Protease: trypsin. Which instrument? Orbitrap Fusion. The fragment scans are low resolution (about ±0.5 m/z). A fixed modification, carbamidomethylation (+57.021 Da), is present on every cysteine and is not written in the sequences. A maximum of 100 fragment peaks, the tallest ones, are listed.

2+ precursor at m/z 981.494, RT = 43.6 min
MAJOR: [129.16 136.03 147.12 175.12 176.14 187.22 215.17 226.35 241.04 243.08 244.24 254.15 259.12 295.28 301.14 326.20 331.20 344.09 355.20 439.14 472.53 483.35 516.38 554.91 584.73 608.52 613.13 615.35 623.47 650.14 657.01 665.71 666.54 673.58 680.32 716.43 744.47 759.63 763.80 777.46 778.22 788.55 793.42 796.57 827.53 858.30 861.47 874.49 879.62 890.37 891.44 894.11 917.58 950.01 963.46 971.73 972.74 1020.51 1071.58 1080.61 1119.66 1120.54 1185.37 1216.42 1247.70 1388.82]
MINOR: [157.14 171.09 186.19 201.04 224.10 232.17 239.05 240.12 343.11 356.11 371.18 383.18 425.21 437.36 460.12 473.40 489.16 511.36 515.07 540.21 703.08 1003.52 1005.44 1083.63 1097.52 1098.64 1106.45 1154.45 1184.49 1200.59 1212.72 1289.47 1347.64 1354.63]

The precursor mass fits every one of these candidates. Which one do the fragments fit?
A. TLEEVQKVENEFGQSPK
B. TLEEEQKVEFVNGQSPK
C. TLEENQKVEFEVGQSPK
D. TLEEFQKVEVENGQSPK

Option C.

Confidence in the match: almost certain, 99%
Assignments:
y_2: 244.24
precursor-H2O++: 972.74
y_9: 1020.51
y_3: 331.20
y_5: 516.38
a_2: 187.22
b_2: 215.17
y_1-H2O: 129.16
y_8: 891.44
y_7: 744.47
y_10: 1119.66
y_6: 615.35
y_8-NH3 or y_15++: 874.49
y_11: 1247.70
y_1: 147.12
b_3-H2O: 326.20
b_3: 344.09
b_9: 1071.58
y_9-NH3: 1003.52
b_11: 1347.64
b_10-H2O: 1200.59